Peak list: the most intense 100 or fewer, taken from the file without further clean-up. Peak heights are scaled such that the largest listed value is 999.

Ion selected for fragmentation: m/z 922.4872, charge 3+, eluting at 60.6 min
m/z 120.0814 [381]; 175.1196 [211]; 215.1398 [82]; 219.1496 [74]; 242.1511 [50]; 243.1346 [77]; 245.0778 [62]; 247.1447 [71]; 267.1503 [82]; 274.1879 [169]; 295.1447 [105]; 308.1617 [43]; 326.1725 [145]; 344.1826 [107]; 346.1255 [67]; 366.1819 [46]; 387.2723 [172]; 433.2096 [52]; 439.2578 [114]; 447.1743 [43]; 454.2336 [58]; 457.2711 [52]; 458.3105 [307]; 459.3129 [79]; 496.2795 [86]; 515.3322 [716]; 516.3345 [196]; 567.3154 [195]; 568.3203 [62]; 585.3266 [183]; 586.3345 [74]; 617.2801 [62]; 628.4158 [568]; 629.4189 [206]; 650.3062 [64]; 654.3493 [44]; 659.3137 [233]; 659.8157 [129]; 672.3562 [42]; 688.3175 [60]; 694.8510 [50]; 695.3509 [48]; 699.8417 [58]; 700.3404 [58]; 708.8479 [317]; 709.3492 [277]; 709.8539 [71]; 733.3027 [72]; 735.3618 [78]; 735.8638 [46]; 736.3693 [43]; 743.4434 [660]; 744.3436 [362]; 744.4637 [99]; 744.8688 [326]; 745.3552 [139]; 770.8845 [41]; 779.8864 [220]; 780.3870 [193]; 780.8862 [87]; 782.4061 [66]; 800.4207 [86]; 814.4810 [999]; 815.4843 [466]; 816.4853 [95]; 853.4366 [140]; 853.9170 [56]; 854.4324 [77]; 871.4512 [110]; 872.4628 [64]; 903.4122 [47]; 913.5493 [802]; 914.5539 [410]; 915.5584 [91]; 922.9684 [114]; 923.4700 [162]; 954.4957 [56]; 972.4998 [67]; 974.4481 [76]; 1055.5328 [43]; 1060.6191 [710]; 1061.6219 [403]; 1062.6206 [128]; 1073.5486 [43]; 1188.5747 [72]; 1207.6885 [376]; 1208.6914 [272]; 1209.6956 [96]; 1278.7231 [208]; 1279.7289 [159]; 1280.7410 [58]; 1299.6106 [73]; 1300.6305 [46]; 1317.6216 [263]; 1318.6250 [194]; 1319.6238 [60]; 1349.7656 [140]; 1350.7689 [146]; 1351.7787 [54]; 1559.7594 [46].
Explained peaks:
y1 +R 175.12
y2 +V 274.19
y3 +I 387.27
y4 +A 458.31
y5 +G 515.33
y6 +L 628.42
y7 +D 743.44
y8 +A 814.48
y9 +V 913.55
y10 +F 1060.62
y11 +F 1207.69
y12 +A 1278.72
y13 +A 1349.77
b2 +EL 243.13
b3 +T 344.18
b4 +L 457.27
b6 +GA 585.33
b7 +S 672.36
b8 +Q 800.42
b9 +A 871.45
b10 +T 972.50
b11 +T 1073.55
b12 +D 1188.57
b13 +E 1317.62
b3-H2O 326.17
b4-H2O 439.26
b5-H2O 496.28
b6-H2O 567.32
b7-H2O 654.35
b8-H2O 782.41
b9-H2O 853.44
b10-H2O 954.50
b11-H2O 1055.53
b13-H2O 1299.61
a2 215.14
FV-CO internal 219.15
LGA internal 242.15
DE internal 245.08
FV internal 247.14
FF-CO internal 267.15
FF internal 295.14
TDE internal 346.13
AFF internal 366.18
FVAD internal 433.21
TTDE internal 447.17
immonium F 120.08
y4 13C 459.31
y5 13C 516.33
b6-H2O 13C 568.32
b6 13C 586.33
y6 13C 629.42
y8 13C 815.48
y8 13C2 816.49
b9-H2O 13C 854.43
y9 13C 914.55
y9 13C2 915.56
y10 13C 1061.62
y10 13C2 1062.62
y11 13C 1208.69
y11 13C2 1209.70
y12 13C 1279.73
y12 13C2 1280.74
b13 13C 1318.63
b13 13C2 1319.62
y13 13C 1350.77
y13 13C2 1351.78
What it could be:
#1 ELTLGASQATTDEVAAFFVADLGAIVR (0.99)
Calculated monoisotopic mass: 2764.4283 Da
Precursor mass error: +4.1 ppm
Matched intensity: 77%
Bond coverage: 24 of 26
From protein: Antizyme inhibitor 2 (AZIN2, Q96A70)
Protein positions: 25-51

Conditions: Taxon: Homo sapiens. Protein cleavage by trypsin. How were the ions fragmented? By HCD.